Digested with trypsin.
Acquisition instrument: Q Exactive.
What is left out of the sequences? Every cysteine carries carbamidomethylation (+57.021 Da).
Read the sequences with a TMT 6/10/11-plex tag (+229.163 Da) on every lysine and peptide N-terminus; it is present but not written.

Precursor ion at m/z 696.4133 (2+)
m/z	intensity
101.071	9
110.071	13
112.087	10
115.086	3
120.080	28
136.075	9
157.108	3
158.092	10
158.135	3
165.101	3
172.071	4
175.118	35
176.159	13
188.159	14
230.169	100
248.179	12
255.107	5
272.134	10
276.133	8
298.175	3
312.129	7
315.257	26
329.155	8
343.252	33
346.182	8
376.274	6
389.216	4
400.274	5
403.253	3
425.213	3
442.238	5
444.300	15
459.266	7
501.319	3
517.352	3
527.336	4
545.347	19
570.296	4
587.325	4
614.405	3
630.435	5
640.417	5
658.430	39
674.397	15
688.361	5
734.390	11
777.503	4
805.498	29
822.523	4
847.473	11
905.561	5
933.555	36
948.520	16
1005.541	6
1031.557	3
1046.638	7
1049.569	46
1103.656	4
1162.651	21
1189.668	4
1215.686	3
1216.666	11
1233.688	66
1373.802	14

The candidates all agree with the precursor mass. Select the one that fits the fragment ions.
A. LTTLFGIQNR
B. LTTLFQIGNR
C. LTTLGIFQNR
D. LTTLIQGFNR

Answer: B, LTTLFQIGNR.

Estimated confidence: 0.99
Matched peaks:
* 230.17 = intact tag
* 1049.57 = y9
* 658.43 = b4
* 933.56 = b6
* 175.12 = y1
* 343.25 = b1
* 805.50 = b5
* 120.08 = imm. F
* 315.26 = a1
* 545.35 = b3
* 948.52 = y8
* 444.30 = b2
* 734.39 = y6
* 847.47 = y7
* 272.13 = y2-17
* 158.09 = y1-17
* 112.09 = imm. R-17
* 101.07 = imm. Q
* 276.13 = int FQ
* 329.16 = y3-17
* 346.18 = y3
* 1046.64 = b7
* 459.27 = y4
* 442.24 = y4-17
* 630.44 = a4
* 905.56 = a6
* 640.42 = b4-18
* 527.34 = b3-18
* 777.50 = a5
* 570.30 = y5-17
* 587.33 = y5
* 172.07 = int GN
* 389.22 = int LFQ
* 1103.66 = b8
* 517.35 = a3
* 157.11 = y1-18
* 1031.56 = y9-18